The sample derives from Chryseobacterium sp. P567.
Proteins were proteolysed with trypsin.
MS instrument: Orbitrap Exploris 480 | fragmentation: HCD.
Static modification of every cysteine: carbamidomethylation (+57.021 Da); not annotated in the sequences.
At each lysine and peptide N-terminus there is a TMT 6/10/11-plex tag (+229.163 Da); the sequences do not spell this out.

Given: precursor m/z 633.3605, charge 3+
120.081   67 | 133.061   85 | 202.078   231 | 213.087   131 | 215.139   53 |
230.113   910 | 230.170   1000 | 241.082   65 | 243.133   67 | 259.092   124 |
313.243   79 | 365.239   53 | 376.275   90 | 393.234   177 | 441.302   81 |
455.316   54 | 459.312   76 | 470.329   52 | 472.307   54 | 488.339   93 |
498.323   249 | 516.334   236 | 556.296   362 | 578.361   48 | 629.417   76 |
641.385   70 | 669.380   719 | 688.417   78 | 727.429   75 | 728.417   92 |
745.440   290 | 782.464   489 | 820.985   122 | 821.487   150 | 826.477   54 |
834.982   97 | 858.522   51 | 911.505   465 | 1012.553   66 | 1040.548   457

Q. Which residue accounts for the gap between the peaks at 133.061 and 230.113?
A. A gap of 97.052 fits proline (P), residue mass 97.053.

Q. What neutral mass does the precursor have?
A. With 1.00728 as the proton mass, (m/z − 1.00728) × 3 = 1897.060 Da.

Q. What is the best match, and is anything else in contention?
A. YYLLEEIGTKPN (prob. 0.99)

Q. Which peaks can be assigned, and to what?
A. y1 = 133.061, y2-NH3 = 213.087, internal-LE-CO = 215.139, y2 = 230.113, whole tag = 230.170, internal-EE-H2O = 241.082, internal-LE = 243.133, internal-EE = 259.092, a1 = 365.239, b1 = 393.234, internal-TK-H2O = 441.302, internal-KP = 455.316, internal-TK = 459.312, internal-GTK-H2O = 498.323, internal-GTK = 516.334, b2 = 556.296, internal-IGTK = 629.417, a3 = 641.385, b3 = 669.380, y4 = 688.417, y5-H2O = 727.429, y5-NH3 = 728.417, y5 = 745.440, b4 = 782.464, b10-NH3^2+ = 826.477, b10^2+ = 834.982, y6 = 858.522, b5 = 911.505, a6 = 1012.553, b6 = 1040.548

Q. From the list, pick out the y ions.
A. y1, y2, y4, y5 and y6.

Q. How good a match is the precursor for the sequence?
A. With a calculated m/z of 633.3607, the error comes to -0.3 ppm.